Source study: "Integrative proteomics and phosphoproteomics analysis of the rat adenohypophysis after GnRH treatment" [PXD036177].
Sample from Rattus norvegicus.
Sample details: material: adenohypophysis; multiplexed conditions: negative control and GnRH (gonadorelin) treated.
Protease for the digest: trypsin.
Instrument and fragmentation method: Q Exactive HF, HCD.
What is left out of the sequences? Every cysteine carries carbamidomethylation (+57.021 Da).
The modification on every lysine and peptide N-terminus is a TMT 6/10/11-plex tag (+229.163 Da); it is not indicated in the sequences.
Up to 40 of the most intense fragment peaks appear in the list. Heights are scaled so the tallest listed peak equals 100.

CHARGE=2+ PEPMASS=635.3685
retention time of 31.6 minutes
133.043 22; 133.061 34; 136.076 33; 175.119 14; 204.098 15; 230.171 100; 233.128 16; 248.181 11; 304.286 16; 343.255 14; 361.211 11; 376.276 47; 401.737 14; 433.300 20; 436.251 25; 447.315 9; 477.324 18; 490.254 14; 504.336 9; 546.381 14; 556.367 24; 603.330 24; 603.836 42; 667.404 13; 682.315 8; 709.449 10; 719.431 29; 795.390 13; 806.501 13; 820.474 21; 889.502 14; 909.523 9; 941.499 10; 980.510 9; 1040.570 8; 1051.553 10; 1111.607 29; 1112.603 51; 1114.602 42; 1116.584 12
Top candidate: MEIYAGK
Est. probability: 0.99
PTMs: only the fixed ones; Error: +1.6 ppm; Intensity explained: 33%; Bond coverage: 6 of 6; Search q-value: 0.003; Neutral mass: 1268.722 Da; Specificity: one end was not made by the enzyme; Order taken from the database: none
Fragment annotation:
mz,ion
136.076,imm Y
230.171,intact tag
361.211,b1
376.276,y1
433.300,y2
490.254,b2
504.336,y3
603.330,b3
667.404,y4
909.523,y6